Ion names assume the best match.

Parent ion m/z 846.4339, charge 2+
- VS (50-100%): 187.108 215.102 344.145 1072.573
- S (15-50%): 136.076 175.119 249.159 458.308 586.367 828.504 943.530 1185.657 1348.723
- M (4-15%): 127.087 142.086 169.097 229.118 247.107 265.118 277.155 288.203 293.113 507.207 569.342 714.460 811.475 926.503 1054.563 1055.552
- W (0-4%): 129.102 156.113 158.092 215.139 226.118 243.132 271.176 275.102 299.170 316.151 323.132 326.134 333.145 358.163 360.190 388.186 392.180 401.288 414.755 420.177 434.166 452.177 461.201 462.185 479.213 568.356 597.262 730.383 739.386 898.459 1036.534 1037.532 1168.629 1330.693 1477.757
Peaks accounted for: 175.119 (y1), 288.203 (y2), 401.288 (y3), 458.308 (y4), 586.367 (y5), 714.460 (y6), 828.504 (y7), 414.755 (y7 2+), 943.530 (y8), 1072.573 (y9), 1185.657 (y10), 1348.723 (y11), 1477.757 (y12), 739.386 (y12 2+), 215.102 (b2), 344.145 (b3), 507.207 (b4), 158.092 (y1-NH3), 271.176 (y2-NH3), 569.342 (y5-NH3), 811.475 (y7-NH3), 926.503 (y8-NH3), 1054.563 (y9-H2O), 1055.552 (y9-NH3), 1168.629 (y10-NH3), 730.383 (y12-H2O 2+), 326.134 (b3-H2O), 187.108 (a2), 316.151 (a3), 479.213 (a4), 215.139 (internal IE-CO), 229.118 (internal VE), 243.132 (internal IE), 249.159 (internal YI-CO), 265.118 (internal EY-CO), 275.102 (internal EY-H2O), 277.155 (internal YI), 293.113 (internal EY), 299.170 (internal QGI), 358.163 (internal IED), 392.180 (internal VEY), 136.076 (imm(Y))
What it could be:
1. DVEYIEDNKQGIIR (secure, 99%)
Mods: none; Precursor mass error: +0.4 ppm; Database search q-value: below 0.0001; Residues the ladder does not order: D1-V2

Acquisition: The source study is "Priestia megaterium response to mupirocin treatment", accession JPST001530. Source species: Priestia megaterium NBRC 15308 = ATCC 14581. Recorded for this sample: strain: NBRC 15308 (ATCC 14581). Peptides were generated by digestion with trypsin. What were the spectra measured on? Q Exactive.